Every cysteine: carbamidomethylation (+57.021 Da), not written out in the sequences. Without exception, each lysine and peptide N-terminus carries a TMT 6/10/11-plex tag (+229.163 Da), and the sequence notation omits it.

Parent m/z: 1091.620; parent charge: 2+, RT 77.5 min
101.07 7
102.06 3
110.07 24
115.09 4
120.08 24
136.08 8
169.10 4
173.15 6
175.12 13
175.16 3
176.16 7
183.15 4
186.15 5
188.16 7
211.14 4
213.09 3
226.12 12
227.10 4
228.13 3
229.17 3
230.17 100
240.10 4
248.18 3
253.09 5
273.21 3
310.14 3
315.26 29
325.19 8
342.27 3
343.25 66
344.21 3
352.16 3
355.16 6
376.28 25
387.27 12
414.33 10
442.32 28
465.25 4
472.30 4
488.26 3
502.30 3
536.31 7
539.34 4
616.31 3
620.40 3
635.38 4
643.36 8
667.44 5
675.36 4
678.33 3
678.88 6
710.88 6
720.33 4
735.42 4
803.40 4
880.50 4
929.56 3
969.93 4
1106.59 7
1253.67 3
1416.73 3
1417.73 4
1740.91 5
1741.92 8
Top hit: LVPQVYFPEQIHDVIR
Posterior probability: 99%
Elemental formula: C100[13C]4H161N24[15N]O26 | Backbone bonds with an ion: 10 of 15 | Precursor neutral mass: 2181.225 Da | Residues the ladder does not order: P3-Q4, P8-E9, Q10-H12, V14-I15
Assigned peaks:
101.07 7 immonium Q
102.06 3 immonium E
110.07 24 immonium H
115.09 4 ?
120.08 24 immonium F
136.08 8 immonium Y
169.10 4 ?
173.15 6 ?
175.12 13 y1+
175.16 3 ?
176.16 7 ?
183.15 4 ?
186.15 5 ?
188.16 7 ?
211.14 4 ?
213.09 3 ?
226.12 12 int. PQ
227.10 4 int. PE
228.13 3 int. QV
229.17 3 ?
230.17 100 intact tag
240.10 4 ?
248.18 3 ?
253.09 5 int. HD
273.21 3 ?
310.14 3 ?
315.26 29 a1+
325.19 8 int. VPQ
342.27 3 ?
343.25 66 b1+
344.21 3 ?
352.16 3 int. HDV
355.16 6 int. PEQ
376.28 25 ?
387.27 12 y3+
414.33 10 a2+
442.32 28 b2+
465.25 4 int. IHDV
472.30 4 ?
488.26 3 ?
502.30 3 y4+
536.31 7 ?
539.34 4 ?
616.31 3 ?
620.40 3 ?
635.38 4 ?
643.36 8 ?
667.44 5 b4+
675.36 4 ?
678.33 3 ?
678.88 6 ?
710.88 6 ?
720.33 4 int. PEQIHD
735.42 4 y6-NH3+
803.40 4 ?
880.50 4 y7+
929.56 3 b6+
969.93 4 ?
1106.59 7 y9+
1253.67 3 y10+
1416.73 3 y11+
1417.73 4 y11+ M+1
1740.91 5 y14+
1741.92 8 y14+ M+1

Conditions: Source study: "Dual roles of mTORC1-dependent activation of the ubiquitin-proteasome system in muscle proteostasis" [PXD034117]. The sample under study is from Mus musculus. Sample details: material: skeletal muscle. Digestion was done with trypsin. Tandem mass spectra were obtained on Q Exactive HF.